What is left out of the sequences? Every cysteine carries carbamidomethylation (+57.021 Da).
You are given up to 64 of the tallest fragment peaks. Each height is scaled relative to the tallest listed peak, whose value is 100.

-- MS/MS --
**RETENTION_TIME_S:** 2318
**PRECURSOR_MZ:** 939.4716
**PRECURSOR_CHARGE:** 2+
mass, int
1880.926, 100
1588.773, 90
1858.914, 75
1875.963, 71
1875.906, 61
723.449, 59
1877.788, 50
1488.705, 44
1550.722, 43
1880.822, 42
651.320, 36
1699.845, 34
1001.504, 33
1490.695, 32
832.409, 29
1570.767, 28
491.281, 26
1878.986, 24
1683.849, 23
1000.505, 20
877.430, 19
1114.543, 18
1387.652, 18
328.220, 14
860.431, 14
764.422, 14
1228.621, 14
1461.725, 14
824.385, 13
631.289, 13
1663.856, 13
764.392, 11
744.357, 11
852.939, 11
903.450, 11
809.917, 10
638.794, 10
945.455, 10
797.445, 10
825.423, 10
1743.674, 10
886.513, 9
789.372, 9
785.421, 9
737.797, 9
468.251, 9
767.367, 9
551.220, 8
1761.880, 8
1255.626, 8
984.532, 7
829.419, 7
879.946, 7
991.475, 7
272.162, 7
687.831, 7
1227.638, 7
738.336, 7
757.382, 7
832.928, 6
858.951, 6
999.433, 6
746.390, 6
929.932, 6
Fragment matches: 903.45 y8; 1000.51 y9 +P; 1114.54 y10 +N; 1227.64 y11 +L; 1387.65 y12 +C; 1550.72 y13 +Y; 832.41 y14++ +L; 328.22 b3 +TIL; 491.28 b4 +Y; 651.32 b5 +C; 764.39 b6 +L; 1588.77 b13; 879.95 b15++ +LG; 272.16 y3-H2O; 746.39 b6-H2O; 860.43 b7-H2O; 1228.62 b10-H2O; 1570.77 b13-H2O; 1683.85 b14-H2O
Candidate sequences: {"TILYCLNPRDNEVLGT": "99%"}
Modifications: only the fixed ones | Molecular formula: C81H132N22O27S | Monoisotopic mass: 1876.9353 Da | Cleavages seen: 9 of 15 | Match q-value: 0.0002 | From protein: Uronate isomerase (uxaC, Q8XAI7) | Position in protein: 346-361 | Organism: Escherichia coli | Termini: one end was not made by the enzyme

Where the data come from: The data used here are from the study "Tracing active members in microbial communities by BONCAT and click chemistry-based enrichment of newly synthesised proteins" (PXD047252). Species in the dataset: Saccharomyces cerevisiae and Escherichia coli str. K-12 substr. W3110. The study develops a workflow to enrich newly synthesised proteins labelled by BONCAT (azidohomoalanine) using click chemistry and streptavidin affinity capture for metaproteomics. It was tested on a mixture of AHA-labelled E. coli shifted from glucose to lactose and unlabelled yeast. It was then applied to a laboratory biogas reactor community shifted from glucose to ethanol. Experimental condition: extract: newly synthesised protein eluate (amino acid-blocked streptavidin beads). Protease for the digest: trypsin. Analysis was carried out on Bruker Daltonics timsTOF series.